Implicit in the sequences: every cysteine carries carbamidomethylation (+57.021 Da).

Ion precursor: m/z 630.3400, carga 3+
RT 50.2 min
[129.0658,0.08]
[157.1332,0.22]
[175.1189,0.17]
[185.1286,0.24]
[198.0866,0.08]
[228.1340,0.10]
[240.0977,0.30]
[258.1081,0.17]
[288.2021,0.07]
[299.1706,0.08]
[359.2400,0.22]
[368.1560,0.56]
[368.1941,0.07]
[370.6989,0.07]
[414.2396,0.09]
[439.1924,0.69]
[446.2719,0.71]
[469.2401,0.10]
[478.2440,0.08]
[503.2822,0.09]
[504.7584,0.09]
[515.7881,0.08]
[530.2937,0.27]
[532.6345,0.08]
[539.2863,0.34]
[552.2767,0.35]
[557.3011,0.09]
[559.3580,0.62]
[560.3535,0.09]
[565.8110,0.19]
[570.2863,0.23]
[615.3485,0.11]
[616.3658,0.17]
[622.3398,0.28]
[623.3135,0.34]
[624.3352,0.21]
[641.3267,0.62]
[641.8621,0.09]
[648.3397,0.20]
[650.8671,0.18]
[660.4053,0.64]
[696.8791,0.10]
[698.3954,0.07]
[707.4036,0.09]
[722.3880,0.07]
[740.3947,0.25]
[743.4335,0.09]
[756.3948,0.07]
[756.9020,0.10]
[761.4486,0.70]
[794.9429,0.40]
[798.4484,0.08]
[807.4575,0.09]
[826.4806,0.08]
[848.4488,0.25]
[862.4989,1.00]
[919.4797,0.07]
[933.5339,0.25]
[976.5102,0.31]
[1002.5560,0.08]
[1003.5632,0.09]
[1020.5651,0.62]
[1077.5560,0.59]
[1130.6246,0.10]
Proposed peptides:
1. EQQALAVQSATTTLSALR isolated at M+1 0.90
PTMs: none
Theoretical neutral mass: 1887.0062 Da
Intensity explained: 70%
Cleavages seen: 14 of 17
Protein's organism: Homo sapiens
Precursor neutral mass: 1887.998 Da (M+1 peak)
Residues the ladder does not order: E1-Q2, Q3-L5
Matched peaks:
[129.0658,0.08] [none]
[157.1332,0.22] [int(AL-CO)]
[175.1189,0.17] [y1+]
[185.1286,0.24] [int(AL)]
[198.0866,0.08] [none]
[228.1340,0.10] [int(VQ)]
[240.0977,0.30] [b2-H2O+]
[258.1081,0.17] [b2+]
[288.2021,0.07] [y2+]
[299.1706,0.08] [int(AVQ)]
[359.2400,0.22] [y3+]
[368.1560,0.56] [b3-H2O+]
[368.1941,0.07] [none]
[370.6989,0.07] [none]
[414.2396,0.09] [none]
[439.1924,0.69] [b4-H2O+]
[446.2719,0.71] [y4+]
[469.2401,0.10] [none]
[478.2440,0.08] [none]
[503.2822,0.09] [none]
[504.7584,0.09] [none]
[515.7881,0.08] [none]
[530.2937,0.27] [none]
[532.6345,0.08] [none]
[539.2863,0.34] [none]
[552.2767,0.35] [b5-H2O+]
[557.3011,0.09] [none]
[559.3580,0.62] [y5+]
[560.3535,0.09] [none]
[565.8110,0.19] [y11-H2O++]
[570.2863,0.23] [b5+]
[615.3485,0.11] [y12-H2O++]
[616.3658,0.17] [none]
[622.3398,0.28] [none]
[623.3135,0.34] [b6-H2O+]
[624.3352,0.21] [precursor-NH3+++]
[641.3267,0.62] [b6+]
[641.8621,0.09] [none]
[648.3397,0.20] [none]
[650.8671,0.18] [y13-H2O++]
[660.4053,0.64] [y6+]
[696.8791,0.10] [none]
[698.3954,0.07] [none]
[707.4036,0.09] [y14-H2O++]
[722.3880,0.07] [b7-H2O+]
[740.3947,0.25] [b7+]
[743.4335,0.09] [y7-H2O+]
[756.3948,0.07] [none]
[756.9020,0.10] [none]
[761.4486,0.70] [y7+]
[794.9429,0.40] [none]
[798.4484,0.08] [none]
[807.4575,0.09] [y16-NH3++]
[826.4806,0.08] [none]
[848.4488,0.25] [none]
[862.4989,1.00] [y8+]
[919.4797,0.07] [none]
[933.5339,0.25] [y9+]
[976.5102,0.31] [none]
[1002.5560,0.08] [y10-H2O+]
[1003.5632,0.09] [y10-H2O+ isotope]
[1020.5651,0.62] [y10+]
[1077.5560,0.59] [none]
[1130.6246,0.10] [y11-H2O+]

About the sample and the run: Sample organism: Homo sapiens. Peptides were produced with trypsin as the protease. Precursor fragmentation: HCD.